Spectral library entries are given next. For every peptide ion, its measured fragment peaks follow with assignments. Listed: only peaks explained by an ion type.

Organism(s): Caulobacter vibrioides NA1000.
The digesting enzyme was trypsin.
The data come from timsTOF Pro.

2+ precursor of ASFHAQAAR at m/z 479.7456
246.157 ; intensité 1 [y2]
257.136 ; intensité 3 [int(FH-28)]
285.134 ; intensité 8 [int(FH)]
288.130 ; intensité 2 [b3-18]
300.162 ; intensité 2 [y3-17]
317.190 ; intensité 5 [y3]
318.659 ; intensité 1 [y6-17^2+]
372.165 ; intensité 2 [int(SFH)]
415.206 ; intensité 15 [a4]
428.223 ; intensité 2 [y4-17]
443.202 ; intensité 11 [b4]
445.250 ; intensité 31 [y4]
484.231 ; intensité 1 [int(FHAQ)]
496.230 ; intensité 1 [b5-18]
499.258 ; intensité 3 [y5-17]
514.237 ; intensité 5 [b5]
516.287 ; intensité 100 [y5]
614.302 ; intensité 1 [a6]
636.320 ; intensité 4 [y6-17]
642.300 ; intensité 3 [b6]
653.345 ; intensité 89 [y6]
713.333 ; intensité 4 [b7]
767.338 ; intensité 1 [b8-17]
784.363 ; intensité 4 [b8]
800.412 ; intensité 35 [y7]
869.427 ; intensité 3 [y8-18]
887.444 ; intensité 24 [y8]
958.484 ; intensité 78 [prec]
Certainty: 0.99

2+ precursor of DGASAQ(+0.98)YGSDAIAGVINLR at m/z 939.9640
288.202 ; intensité 8 [y2]
313.111 ; intensité 86 [b4-18]
331.125 ; intensité 11 [b4]
384.150 ; intensité 13 [b5-18]
402.250 ; intensité 20 [y3]
513.198 ; intensité 21 [b6-18]
515.329 ; intensité 31 [y4]
531.207 ; intensité 32 [b6]
614.405 ; intensité 26 [y5]
671.418 ; intensité 100 [y6]
694.271 ; intensité 39 [b7]
739.400 ; intensité 6 [y14^2+]
742.459 ; intensité 74 [y7]
751.297 ; intensité 10 [b8]
926.588 ; intensité 10 [y9]
953.361 ; intensité 24 [b10]
1024.383 ; intensité 6 [b11]
1041.605 ; intensité 36 [y10]
1128.642 ; intensité 17 [y11]
1185.651 ; intensité 52 [y12]
1248.494 ; intensité 7 [b14-17]
1348.728 ; intensité 60 [y13]
1477.693 ; intensité 8 [b16]
Certainty: 0.90
Other possibilities: DGASAQYGSDAIAGVINLR picked at isotope +1 (prob. 0.05)

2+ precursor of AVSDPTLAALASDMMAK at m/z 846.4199
373.170 ; intensité 27 [b4]
401.165 ; intensité 17 [int(SDPT)]
470.221 ; intensité 23 [b5]
480.228 ; intensité 15 [y4]
595.255 ; intensité 28 [y5]
660.335 ; intensité 100 [y13^2+]
666.344 ; intensité 35 [b7-18]
682.285 ; intensité 97 [y6]
684.348 ; intensité 52 [b7]
753.326 ; intensité 34 [y7]
755.391 ; intensité 59 [b8]
826.432 ; intensité 19 [b9]
866.413 ; intensité 79 [y8]
937.441 ; intensité 53 [y9]
939.522 ; intensité 18 [b10]
1008.483 ; intensité 88 [y10]
1121.579 ; intensité 18 [y11]
1212.588 ; intensité 18 [b13]
1434.689 ; intensité 60 [y14]
1521.726 ; intensité 22 [y15]
Certainty: 0.99

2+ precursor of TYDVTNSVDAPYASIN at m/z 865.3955
237.127 ; intensité 6 [a2]
333.178 ; intensité 12 [y3]
380.151 ; intensité 23 [b3]
404.214 ; intensité 16 [y4]
416.175 ; intensité 7 [int(NSVD)]
419.195 ; intensité 6 [int(PYAS)]
532.274 ; intensité 10 [int(PYASI)]
562.246 ; intensité 16 [b5-18]
580.266 ; intensité 10 [b5]
647.302 ; intensité 17 [y6-17]
664.330 ; intensité 100 [y6]
666.308 ; intensité 7 [a6]
676.294 ; intensité 9 [b6-18]
694.300 ; intensité 48 [b6]
735.367 ; intensité 39 [y7]
781.333 ; intensité 15 [b7]
832.386 ; intensité 14 [y8-18]
850.390 ; intensité 8 [y8]
862.381 ; intensité 56 [b8-18]
880.410 ; intensité 24 [b8]
949.456 ; intensité 31 [y9]
995.431 ; intensité 42 [b9]
1049.458 ; intensité 14 [b10-17]
1066.469 ; intensité 78 [b10]
1163.532 ; intensité 7 [b11]
1308.580 ; intensité 7 [b12-18]
1466.632 ; intensité 86 [b14-18]
1484.650 ; intensité 33 [b14]
Certainty: 0.99